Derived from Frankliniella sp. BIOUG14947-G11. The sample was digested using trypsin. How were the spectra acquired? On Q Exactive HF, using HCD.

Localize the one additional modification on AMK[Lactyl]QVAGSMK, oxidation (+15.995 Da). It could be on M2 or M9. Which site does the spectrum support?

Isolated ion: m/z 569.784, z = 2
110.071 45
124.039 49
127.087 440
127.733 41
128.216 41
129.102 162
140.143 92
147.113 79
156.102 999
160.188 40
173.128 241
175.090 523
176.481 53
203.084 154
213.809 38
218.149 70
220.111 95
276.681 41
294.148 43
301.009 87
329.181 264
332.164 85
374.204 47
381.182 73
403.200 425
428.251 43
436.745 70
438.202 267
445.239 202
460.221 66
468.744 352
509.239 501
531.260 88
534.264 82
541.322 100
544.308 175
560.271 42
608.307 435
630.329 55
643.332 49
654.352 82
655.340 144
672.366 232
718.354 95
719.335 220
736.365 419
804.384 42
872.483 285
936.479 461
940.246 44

The modification is placed on M9, which gives AMK[Lactyl]QVAGSM[Oxidation]K. It is M9, and not M2, that fits y5 at 509.239, y6 at 608.307 and y8 at 936.479.

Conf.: very likely
Ions assigned: a2 (175.090), y5 (509.239), y8 (936.479), y6 (608.307), b3 (403.200), y7 (736.365), y8 2+ (468.744), y8-CH4SO (872.483), y4 (438.202), internal K[Lactyl]Q (329.181), y7-CH4SO (672.366), y7-NH3 (719.335), y5-CH4SO (445.239), y6-CH4SO (544.308), y1-H2O (129.102), b2 (203.084), y7-H2O (718.354), b4 (531.260), internal MK[Lactyl] (332.164), y9 2+ (534.264), y1 (147.113), y3 (381.182), y8-CH4SO 2+ (436.745), internal MK[Lactyl]Q (460.221), b5 (630.329), y4-CH4SO (374.204), y2 (294.148), internal K[Lactyl]QV (428.251)